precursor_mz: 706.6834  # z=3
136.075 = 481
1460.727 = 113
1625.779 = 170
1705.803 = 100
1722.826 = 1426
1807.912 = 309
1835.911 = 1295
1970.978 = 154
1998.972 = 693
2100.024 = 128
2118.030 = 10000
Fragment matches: 1460.73 b(13), 1722.83 b(15), 1835.91 b(16), 1998.97 b(17), 1705.80 b(15)-17, 1807.91 a(16), 1970.98 a(17), 2118.03 precursor, 136.08 Y immonium
Suggested sequence: PPGGQFYNSKRIDFDLYT [0.60]

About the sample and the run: The material is from Homo sapiens. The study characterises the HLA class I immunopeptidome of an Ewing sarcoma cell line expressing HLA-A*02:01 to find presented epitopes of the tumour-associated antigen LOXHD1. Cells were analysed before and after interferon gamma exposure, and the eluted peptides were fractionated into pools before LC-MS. Sample details: run type: fraction series; strain: SK-N-MC expressing HLA-A*02:01; material: cells; health: Ewing sarcoma; treatment: untreated; extract: HLA class I peptides (bb7.2 immunoprecipitation); fraction: 6. The peptides were measured without protease digestion. MS/MS acquired on Orbitrap Fusion.